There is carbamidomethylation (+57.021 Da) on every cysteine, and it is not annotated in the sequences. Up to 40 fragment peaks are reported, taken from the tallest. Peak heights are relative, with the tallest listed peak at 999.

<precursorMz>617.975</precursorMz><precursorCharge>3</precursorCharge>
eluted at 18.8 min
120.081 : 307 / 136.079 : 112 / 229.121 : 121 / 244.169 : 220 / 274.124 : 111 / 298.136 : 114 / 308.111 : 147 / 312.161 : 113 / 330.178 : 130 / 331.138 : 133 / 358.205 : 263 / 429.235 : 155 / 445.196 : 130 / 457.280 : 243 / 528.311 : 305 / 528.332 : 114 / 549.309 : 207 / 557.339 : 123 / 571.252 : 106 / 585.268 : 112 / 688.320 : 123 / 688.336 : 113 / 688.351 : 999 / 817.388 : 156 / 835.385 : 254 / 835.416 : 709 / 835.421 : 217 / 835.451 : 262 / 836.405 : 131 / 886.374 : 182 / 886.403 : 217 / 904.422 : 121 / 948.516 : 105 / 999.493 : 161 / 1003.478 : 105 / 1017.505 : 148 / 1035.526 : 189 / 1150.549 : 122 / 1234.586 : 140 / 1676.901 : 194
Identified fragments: {"244.169": "y2", "358.205": "y3", "457.280": "y4", "528.311": "y5", "688.351": "y6", "835.416": "y7", "948.516": "y8", "1035.526": "y9", "1150.549": "y10", "429.235": "b4", "817.388": "b7", "904.422": "b8", "1017.505": "b9", "312.161": "b3-H2O", "886.403": "b8-H2O", "999.493": "b9-H2O", "229.121": "int(EV)", "120.081": "imm. F"}
Leading candidate: VTEVSWDSLFCAVNPK
Assignment confidence: very high
PTMs: only the fixed ones
Chemical formula: C83H126N20O26S
Intensity explained: 59%
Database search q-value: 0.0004
From protein: Coronin (A0A0K0DWB2)
Organism: Strongyloides stercoralis
Precursor neutral mass: 1850.903 Da
Order not shown by the fragments: V1-V4, S5-W6, P15-K16

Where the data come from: The sample was taken from Strongyloides stercoralis. 10,000 iL3 lysed in RapiGest/TEAB with sonication; reduced (TCEP), alkylated (iodoacetamide), trypsin-digested, C18 cleanup. Micro-LC (Halo C18) and nano-LC (PepMap C18) with TripleTOF 5600+ DDA; searched with ProteinPilot/Mascot against S. stercoralis UniProt. Sample details: material: infective third-stage larvae (iL3); time: 3 days agar plate culture; extract: RapiGest SF in TEAB lysate, tryptic digest. The protease used was trypsin. Instrument | TripleTOF 5600.